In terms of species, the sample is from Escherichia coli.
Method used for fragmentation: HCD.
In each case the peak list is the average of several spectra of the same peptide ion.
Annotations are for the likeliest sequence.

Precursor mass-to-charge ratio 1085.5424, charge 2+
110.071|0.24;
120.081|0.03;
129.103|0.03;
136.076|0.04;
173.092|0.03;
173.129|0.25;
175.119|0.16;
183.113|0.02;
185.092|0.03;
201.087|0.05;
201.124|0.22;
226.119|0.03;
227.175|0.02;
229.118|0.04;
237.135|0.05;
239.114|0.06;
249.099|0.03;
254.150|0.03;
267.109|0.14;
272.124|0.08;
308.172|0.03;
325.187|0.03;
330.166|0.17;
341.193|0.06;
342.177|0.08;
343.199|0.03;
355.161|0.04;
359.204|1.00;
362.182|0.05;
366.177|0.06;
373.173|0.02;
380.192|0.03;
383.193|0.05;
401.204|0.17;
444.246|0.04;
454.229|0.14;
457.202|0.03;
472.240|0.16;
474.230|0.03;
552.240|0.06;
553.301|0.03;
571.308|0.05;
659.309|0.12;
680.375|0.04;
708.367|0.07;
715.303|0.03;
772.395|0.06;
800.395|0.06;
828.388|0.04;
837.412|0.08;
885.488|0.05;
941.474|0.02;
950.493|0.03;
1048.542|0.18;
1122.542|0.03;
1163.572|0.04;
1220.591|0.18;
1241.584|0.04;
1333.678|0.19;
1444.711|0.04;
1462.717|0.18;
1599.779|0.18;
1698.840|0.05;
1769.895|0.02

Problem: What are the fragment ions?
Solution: 175.119 y1 +R, 359.204 y3 +PS, 474.230 y4 +D, 659.309 y6 +GQ, 772.395 y7 +I, 885.488 y8 +L, 1048.542 y9 +Y, 1163.572 y10 +D, 1220.591 y11 +G, 1333.678 y12 +L, 1462.717 y13 +E, 1599.779 y14 +H, 800.395 y14^2, 1698.840 y15 +V, 1769.895 y16 +A, 201.124 b2 +TV, 330.166 b3 +E, 401.204 b4 +A, 472.240 b5 +A, 571.308 b6 +V, 708.367 b7 +H, 837.412 b8 +E, 950.493 b9 +L, 1122.542 b11 +GD, 341.193 y3-H2O, 342.177 y3-NH3, 457.202 y4-NH3, 1444.711 y13-H2O, 183.113 b2-H2O, 383.193 b4-H2O, 454.229 b5-H2O, 553.301 b6-H2O, 173.129 a2, 444.246 a5, 680.375 a7, 173.092 EA-CO internal, 185.092 PS internal, 201.087 EA internal, 227.175 LI internal, 229.118 VE internal, 237.135 VH internal, 239.114 HE-CO internal, 249.099 HE-H2O internal, 267.109 HE internal, 272.124 EAA internal, 308.172 AVH internal, 362.182 HEL-H2O internal, 366.177 VHE internal, 380.192 HEL internal, 110.071 immonium H, 136.076 immonium Y

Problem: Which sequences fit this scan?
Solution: {"TVEAAVHELGDYLIGQDPSR": "99%"}

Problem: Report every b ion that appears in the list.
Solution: b2, b3, b4, b5, b6, b7, b8, b9 and b11.

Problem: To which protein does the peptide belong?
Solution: D-galactonate dehydratase (dgoD, Q6BF17), residues 40 to 59.

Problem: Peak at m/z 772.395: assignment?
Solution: At m/z 772.395 the ion is y7, which denotes the last 7 residues (IGQDPSR), charge 1+.